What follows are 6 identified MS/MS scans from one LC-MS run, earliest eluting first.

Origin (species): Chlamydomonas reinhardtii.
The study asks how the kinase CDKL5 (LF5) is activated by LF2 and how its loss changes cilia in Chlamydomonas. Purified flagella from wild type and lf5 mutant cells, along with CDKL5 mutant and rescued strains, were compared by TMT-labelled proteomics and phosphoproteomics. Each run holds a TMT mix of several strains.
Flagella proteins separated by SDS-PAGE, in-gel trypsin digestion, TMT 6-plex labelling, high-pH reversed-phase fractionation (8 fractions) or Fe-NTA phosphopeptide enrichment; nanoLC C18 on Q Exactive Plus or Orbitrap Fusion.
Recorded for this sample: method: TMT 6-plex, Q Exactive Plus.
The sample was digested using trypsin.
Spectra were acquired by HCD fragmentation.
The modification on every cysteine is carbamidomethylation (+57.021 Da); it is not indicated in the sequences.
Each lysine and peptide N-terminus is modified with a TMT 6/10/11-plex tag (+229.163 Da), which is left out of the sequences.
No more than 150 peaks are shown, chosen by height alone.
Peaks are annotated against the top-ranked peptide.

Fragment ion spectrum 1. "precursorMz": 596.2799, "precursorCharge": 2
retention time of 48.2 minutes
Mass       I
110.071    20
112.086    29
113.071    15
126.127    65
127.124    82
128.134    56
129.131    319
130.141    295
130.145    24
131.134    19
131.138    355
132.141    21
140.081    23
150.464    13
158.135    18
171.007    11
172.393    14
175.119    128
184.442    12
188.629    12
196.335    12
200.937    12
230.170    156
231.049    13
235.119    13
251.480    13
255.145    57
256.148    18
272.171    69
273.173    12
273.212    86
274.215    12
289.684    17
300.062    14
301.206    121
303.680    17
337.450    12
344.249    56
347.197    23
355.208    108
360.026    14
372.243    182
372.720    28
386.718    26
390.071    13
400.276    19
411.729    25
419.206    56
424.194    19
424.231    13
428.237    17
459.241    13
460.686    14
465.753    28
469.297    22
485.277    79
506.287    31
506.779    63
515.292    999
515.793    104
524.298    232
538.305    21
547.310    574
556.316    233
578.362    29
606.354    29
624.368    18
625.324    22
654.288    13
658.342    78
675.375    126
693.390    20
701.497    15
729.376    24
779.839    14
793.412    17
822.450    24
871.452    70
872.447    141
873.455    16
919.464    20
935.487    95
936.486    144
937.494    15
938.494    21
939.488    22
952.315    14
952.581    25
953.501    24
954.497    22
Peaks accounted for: 175.119 -> y1 +R, 419.206 -> y3 +PM(+15.99), 301.206 -> b1 +A, 372.243 -> b2 +A, 469.297 -> b3 +P, 606.354 -> b4 +H, 303.680 -> b4^2, 355.208 -> y3-CH4SO, 675.375 -> b5-H3PO4, 386.718 -> b6-H3PO4^2, 919.464 -> b7-H3PO4, 273.212 -> a1, 344.249 -> a2, 578.362 -> a4, 110.071 -> imm. H, 112.086 -> imm. R-NH3, 230.170 -> whole tag, 126.127 -> reporter ion, 127.124 -> reporter ion, 128.134 -> reporter ion, 129.131 -> reporter ion, 130.141 -> reporter ion, 130.145 -> reporter ion, 131.134 -> reporter ion, 131.138 -> reporter ion, 132.141 -> reporter ion+i, 274.215 -> a1+i
Best hit: AAPHS(+79.97)PM(+15.99)R 0.98
Monoisotopic mass: 1190.5470 Da
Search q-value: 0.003

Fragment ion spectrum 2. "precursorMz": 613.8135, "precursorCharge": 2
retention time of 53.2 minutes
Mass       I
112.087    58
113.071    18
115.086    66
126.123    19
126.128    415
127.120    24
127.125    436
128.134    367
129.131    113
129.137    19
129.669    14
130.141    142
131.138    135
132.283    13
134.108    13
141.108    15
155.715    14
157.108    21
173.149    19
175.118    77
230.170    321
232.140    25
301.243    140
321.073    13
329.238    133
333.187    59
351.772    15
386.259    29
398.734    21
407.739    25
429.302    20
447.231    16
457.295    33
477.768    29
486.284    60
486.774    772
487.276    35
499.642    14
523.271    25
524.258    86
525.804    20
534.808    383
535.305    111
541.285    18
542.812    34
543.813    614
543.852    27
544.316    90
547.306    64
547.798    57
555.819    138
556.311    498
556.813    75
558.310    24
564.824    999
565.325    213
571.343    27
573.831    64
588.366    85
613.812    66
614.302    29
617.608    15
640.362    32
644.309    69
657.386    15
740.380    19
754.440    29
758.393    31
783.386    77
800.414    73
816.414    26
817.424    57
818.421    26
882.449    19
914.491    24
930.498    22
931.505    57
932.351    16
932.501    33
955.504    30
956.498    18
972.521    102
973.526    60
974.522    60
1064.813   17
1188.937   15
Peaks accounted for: 175.118 -> y1 +R, 232.140 -> y2 +G, 333.187 -> y3 +T, 329.238 -> b1 +V, 386.259 -> b2 +G, 457.295 -> b3 +A, 571.343 -> b5 +GG, 157.108 -> y1-H2O, 558.310 -> y5-H3PO4, 800.414 -> y9-H3PO4, 640.362 -> b6-H3PO4, 398.734 -> b7-H3PO4^2, 477.768 -> b9-H3PO4^2, 301.243 -> a1, 429.302 -> a3, 564.824 -> parent-H3PO4^2, 613.812 -> parent^2, 112.087 -> imm. R-NH3, 230.170 -> whole tag, 126.123 -> reporter ion, 126.128 -> reporter ion, 127.120 -> reporter ion, 127.125 -> reporter ion, 128.134 -> reporter ion, 129.131 -> reporter ion, 129.137 -> reporter ion, 130.141 -> reporter ion, 131.138 -> reporter ion, 565.325 -> parent-H3PO4^2+i
Best hit: VGAGGS(+79.97)RTGR 0.95
Monoisotopic mass: 1225.6131 Da
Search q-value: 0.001

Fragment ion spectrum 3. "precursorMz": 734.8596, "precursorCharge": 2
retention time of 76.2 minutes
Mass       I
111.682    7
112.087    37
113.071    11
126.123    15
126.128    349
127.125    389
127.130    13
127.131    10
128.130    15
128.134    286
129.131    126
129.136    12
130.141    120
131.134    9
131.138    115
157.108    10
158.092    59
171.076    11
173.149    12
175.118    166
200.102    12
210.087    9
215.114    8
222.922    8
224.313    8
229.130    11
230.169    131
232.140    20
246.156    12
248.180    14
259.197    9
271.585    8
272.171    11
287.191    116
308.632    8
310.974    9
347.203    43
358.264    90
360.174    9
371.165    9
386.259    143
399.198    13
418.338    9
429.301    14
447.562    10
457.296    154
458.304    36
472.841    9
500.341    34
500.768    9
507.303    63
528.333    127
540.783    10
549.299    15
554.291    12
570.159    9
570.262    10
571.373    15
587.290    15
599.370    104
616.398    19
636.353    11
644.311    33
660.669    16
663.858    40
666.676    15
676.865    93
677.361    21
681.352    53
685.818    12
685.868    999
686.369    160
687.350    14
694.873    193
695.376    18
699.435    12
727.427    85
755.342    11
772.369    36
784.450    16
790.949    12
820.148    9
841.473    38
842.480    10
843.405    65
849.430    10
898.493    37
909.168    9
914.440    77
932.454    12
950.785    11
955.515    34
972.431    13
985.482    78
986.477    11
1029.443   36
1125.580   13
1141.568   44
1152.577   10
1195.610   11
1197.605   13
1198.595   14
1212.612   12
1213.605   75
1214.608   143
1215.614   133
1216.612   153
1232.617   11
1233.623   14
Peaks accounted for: 175.118 -> y1 +R, 246.156 -> y2 +A, 347.203 -> y3 +T, 287.191 -> b1 +G, 386.259 -> b2 +V, 457.296 -> b3 +A, 528.333 -> b4 +A, 599.370 -> b5 +A, 727.427 -> b6 +Q, 784.450 -> b7 +G, 841.473 -> b8 +G, 898.493 -> b9 +G, 955.515 -> b10 +G, 157.108 -> y1-H2O, 158.092 -> y1-NH3, 229.130 -> y2-NH3, 587.290 -> y7-H3PO4, 644.311 -> y8-H3PO4, 772.369 -> y9-H3PO4, 843.405 -> y10-H3PO4, 914.440 -> y11-H3PO4, 985.482 -> y12-H3PO4, 1125.580 -> b12-H3PO4, 259.197 -> a1, 358.264 -> a2, 429.301 -> a3, 500.341 -> a4, 571.373 -> a5, 699.435 -> a6, 685.868 -> parent-H3PO4^2, 200.102 -> int AQ, 112.087 -> imm. R-NH3, 230.169 -> whole tag, 126.123 -> reporter ion, 126.128 -> reporter ion, 127.125 -> reporter ion, 127.130 -> reporter ion, 127.131 -> reporter ion, 128.130 -> reporter ion, 128.134 -> reporter ion, 129.131 -> reporter ion, 129.136 -> reporter ion, 130.141 -> reporter ion, 131.134 -> reporter ion, 131.138 -> reporter ion, 686.369 -> parent-H3PO4^2+i, 842.480 -> b8+i, 986.477 -> y12-H3PO4+i
Best hit: GVAAAQGGGGS(+79.97)TAR 0.95
Monoisotopic mass: 1467.7034 Da
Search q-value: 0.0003

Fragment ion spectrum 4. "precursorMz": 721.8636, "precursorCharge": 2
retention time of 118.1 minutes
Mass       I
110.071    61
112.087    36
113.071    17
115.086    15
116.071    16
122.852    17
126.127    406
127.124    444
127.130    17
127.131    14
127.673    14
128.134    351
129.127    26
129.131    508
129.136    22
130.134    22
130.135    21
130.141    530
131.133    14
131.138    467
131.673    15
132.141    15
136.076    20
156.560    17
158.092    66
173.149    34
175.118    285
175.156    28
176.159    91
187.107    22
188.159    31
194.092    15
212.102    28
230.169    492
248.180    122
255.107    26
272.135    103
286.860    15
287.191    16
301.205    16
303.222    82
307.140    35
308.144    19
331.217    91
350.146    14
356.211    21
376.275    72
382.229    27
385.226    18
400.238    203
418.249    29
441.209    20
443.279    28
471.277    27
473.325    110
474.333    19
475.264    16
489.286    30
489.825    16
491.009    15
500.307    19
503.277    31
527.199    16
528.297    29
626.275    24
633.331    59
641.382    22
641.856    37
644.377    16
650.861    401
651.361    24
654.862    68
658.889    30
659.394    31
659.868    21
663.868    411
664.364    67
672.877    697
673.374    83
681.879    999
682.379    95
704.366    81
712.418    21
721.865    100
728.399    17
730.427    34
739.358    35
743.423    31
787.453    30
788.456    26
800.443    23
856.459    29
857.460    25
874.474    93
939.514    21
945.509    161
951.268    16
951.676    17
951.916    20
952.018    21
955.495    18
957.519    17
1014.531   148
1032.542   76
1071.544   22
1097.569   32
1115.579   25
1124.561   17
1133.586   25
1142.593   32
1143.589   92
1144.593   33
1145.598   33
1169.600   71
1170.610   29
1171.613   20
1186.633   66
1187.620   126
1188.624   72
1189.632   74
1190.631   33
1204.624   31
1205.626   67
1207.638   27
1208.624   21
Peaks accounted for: 175.118 -> y1 +R, 475.264 -> y4 +SVN, 633.331 -> y6 +GT, 704.366 -> y7 +A, 874.474 -> y9 +GL, 945.509 -> y10 +A, 331.217 -> b1 +T, 626.275 -> b4 +S(+79.97)AG, 739.358 -> b5 +L, 158.092 -> y1-NH3, 272.135 -> y2-NH3, 856.459 -> y9-H2O, 1014.531 -> y11-H3PO4, 400.238 -> b2-H3PO4, 471.277 -> b3-H3PO4, 528.297 -> b4-H3PO4, 641.382 -> b5-H3PO4, 712.418 -> b6-H3PO4, 957.519 -> b9-H3PO4, 303.222 -> a1, 672.877 -> parent-H3PO4^2, 721.865 -> parent^2, 112.087 -> imm. R-NH3, 230.169 -> whole tag, 126.127 -> reporter ion, 127.124 -> reporter ion, 127.130 -> reporter ion, 127.131 -> reporter ion, 128.134 -> reporter ion, 129.127 -> reporter ion, 129.131 -> reporter ion, 129.136 -> reporter ion, 130.134 -> reporter ion, 130.135 -> reporter ion, 130.141 -> reporter ion, 131.133 -> reporter ion, 131.138 -> reporter ion, 132.141 -> reporter ion+i, 673.374 -> parent-H3PO4^2+i, 857.460 -> y9-H2O+i
Best hit: TS(+79.97)AGLAGTSVNR 0.98
Monoisotopic mass: 1441.7129 Da

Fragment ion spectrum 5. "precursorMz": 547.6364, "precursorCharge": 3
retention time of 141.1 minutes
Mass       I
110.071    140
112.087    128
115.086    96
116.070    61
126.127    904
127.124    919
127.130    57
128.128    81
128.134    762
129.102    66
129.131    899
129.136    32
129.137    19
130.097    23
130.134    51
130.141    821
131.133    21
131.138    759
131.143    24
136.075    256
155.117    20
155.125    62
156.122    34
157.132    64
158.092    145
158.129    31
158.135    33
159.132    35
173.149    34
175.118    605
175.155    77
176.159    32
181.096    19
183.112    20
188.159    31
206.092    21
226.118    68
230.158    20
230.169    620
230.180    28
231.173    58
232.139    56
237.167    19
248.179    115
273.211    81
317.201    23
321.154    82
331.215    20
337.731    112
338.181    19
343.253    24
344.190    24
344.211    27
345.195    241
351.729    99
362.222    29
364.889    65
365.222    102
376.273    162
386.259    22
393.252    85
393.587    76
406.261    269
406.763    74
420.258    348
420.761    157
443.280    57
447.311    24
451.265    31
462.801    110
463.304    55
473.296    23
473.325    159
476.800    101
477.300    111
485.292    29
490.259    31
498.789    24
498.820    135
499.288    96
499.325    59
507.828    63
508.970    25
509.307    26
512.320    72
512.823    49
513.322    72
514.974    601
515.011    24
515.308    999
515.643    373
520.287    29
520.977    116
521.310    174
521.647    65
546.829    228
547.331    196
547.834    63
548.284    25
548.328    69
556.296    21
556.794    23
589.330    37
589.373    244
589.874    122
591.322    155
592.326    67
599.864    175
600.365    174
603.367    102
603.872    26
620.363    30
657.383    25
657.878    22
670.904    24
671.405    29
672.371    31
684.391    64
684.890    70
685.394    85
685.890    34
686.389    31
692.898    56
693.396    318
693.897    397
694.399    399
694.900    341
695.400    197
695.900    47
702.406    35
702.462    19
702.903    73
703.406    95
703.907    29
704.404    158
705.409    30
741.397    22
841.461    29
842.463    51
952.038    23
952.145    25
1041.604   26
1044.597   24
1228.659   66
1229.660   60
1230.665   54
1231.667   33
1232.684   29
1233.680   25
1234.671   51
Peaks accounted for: 175.118 -> y1 +R, 338.181 -> y2 +Y, 451.265 -> y3 +L, 345.195 -> b1 +D, 351.729 -> b2^2 +K, 420.258 -> b3^2 +H, 476.800 -> b4^2 +L, 512.320 -> b5^2 +A, 158.092 -> y1-NH3, 321.154 -> y2-NH3, 520.287 -> y4-H3PO4, 591.322 -> y5-H3PO4, 704.404 -> y6-H3PO4, 841.461 -> y7-H3PO4, 599.864 -> y8-H3PO4^2, 603.367 -> b7-H3PO4^2, 317.201 -> a1, 514.974 -> parent-H3PO4^3, 110.071 -> imm. H, 112.087 -> imm. R-NH3, 136.075 -> imm. Y, 230.169 -> whole tag, 126.127 -> reporter ion, 127.124 -> reporter ion, 127.130 -> reporter ion, 128.128 -> reporter ion, 128.134 -> reporter ion, 129.131 -> reporter ion, 129.136 -> reporter ion, 129.137 -> reporter ion, 130.134 -> reporter ion, 130.141 -> reporter ion, 131.133 -> reporter ion, 131.138 -> reporter ion, 131.143 -> reporter ion, 231.173 -> whole tag+i, 420.761 -> b3^2+i, 477.300 -> b4^2+i, 512.823 -> b5^2+i, 515.308 -> parent-H3PO4^3+i, 515.643 -> parent-H3PO4^3+2i, 592.326 -> y5-H3PO4+i, 600.365 -> y8-H3PO4^2+i, 603.872 -> b7-H3PO4^2+i, 705.409 -> y6-H3PO4+i
Best hit: DKHLAS(+79.97)LYR 0.99
Monoisotopic mass: 1639.8853 Da
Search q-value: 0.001

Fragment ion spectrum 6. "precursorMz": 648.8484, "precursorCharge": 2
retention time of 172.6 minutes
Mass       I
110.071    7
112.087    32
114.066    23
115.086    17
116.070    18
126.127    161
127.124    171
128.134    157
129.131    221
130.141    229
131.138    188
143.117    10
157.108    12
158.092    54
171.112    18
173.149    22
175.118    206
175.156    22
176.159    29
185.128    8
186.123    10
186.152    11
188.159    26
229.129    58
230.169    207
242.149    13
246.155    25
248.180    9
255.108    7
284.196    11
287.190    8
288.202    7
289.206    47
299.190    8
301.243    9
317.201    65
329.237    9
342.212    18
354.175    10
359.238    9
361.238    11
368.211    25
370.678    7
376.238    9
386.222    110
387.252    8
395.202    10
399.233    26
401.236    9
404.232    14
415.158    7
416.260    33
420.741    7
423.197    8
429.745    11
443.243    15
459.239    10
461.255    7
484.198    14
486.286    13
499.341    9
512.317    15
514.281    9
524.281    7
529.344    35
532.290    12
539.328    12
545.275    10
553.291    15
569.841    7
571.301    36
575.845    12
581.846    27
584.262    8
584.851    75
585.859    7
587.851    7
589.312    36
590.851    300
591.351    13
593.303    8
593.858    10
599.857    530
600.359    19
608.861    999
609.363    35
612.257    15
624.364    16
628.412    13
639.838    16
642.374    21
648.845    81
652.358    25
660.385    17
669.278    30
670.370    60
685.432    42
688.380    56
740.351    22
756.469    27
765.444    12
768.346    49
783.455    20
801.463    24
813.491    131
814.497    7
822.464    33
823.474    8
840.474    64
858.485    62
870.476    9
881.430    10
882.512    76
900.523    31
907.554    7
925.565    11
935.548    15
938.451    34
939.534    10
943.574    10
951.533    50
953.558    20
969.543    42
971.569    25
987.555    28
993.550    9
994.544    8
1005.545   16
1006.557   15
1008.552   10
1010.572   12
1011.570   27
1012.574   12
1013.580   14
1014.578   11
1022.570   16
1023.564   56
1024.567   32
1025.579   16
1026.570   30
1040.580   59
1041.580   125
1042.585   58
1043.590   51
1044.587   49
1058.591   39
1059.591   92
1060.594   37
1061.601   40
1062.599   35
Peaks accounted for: 175.118 -> y1 +R, 246.155 -> y2 +A, 359.238 -> y3 +L, 416.260 -> y4 +G, 529.344 -> y5 +L, 628.412 -> y6 +V, 685.432 -> y7 +G, 756.469 -> y8 +A, 813.491 -> y9 +G, 317.201 -> b1 +S, 484.198 -> b2 +S(+79.97), 612.257 -> b4 +GA, 669.278 -> b5 +G, 768.346 -> b6 +V, 881.430 -> b7 +L, 938.451 -> b8 +G, 157.108 -> y1-H2O, 158.092 -> y1-NH3, 229.129 -> y2-NH3, 342.212 -> y3-NH3, 399.233 -> y4-NH3, 512.317 -> y5-NH3, 882.512 -> y10-H3PO4, 386.222 -> b2-H3PO4, 443.243 -> b3-H3PO4, 514.281 -> b4-H3PO4, 571.301 -> b5-H3PO4, 670.370 -> b6-H3PO4, 783.455 -> b7-H3PO4, 840.474 -> b8-H3PO4, 953.558 -> b9-H3PO4, 289.206 -> a1, 584.262 -> a4, 740.351 -> a6, 599.857 -> parent-H3PO4^2, 639.838 -> parent-H2O^2, 648.845 -> parent^2, 242.149 -> int GLA, 284.196 -> int LGL, 112.087 -> imm. R-NH3, 230.169 -> whole tag, 126.127 -> reporter ion, 127.124 -> reporter ion, 128.134 -> reporter ion, 129.131 -> reporter ion, 130.141 -> reporter ion, 131.138 -> reporter ion, 600.359 -> parent-H3PO4^2+i, 814.497 -> y9+i
Best hit: SS(+79.97)GAGVLGLAR 0.95
Monoisotopic mass: 1295.6802 Da
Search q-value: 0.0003